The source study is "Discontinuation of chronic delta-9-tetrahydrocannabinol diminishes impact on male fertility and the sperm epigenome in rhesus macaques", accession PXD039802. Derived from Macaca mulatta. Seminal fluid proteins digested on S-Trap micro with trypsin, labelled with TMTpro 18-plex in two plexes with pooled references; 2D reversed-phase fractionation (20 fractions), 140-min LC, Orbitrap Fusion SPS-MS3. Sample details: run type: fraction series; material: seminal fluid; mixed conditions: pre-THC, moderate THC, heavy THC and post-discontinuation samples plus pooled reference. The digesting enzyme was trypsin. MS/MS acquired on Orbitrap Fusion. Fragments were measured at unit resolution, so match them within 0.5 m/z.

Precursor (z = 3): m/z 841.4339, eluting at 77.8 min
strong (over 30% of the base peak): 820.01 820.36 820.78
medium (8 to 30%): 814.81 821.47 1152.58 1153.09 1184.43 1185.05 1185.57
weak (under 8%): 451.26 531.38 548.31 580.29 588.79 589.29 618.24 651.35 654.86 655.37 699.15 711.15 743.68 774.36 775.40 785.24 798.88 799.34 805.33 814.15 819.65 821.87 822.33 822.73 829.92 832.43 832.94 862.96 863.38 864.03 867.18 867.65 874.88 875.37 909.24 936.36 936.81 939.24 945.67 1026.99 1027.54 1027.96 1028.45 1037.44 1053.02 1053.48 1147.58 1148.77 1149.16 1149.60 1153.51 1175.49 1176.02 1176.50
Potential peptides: {"(tmtpro)-ILNEMRDQYEQM(ox)AEK(tmtpro)": "highly likely, 90%"}
Mods: a TMTpro tag on the N-terminus, oxidation on M12 and a TMTpro tag on K15
Mass error: -0.1 ppm
Bond coverage: 5 of 14
Precursor neutral mass: 2521.280 Da
Order not shown by the fragments: I1-E4, M5-D7, Q8-M12
Peak assignments:
| m/z | ion |
|---|---|
| 451.26 | y1 +K(tmtpro) |
| 580.29 | y2 +E |
| 651.35 | y3 +A |
| 874.88 | y11^2 |
| 774.36 | b4 |
| 1176.50 | b7 +MRD |
| 775.40 | b4 13C |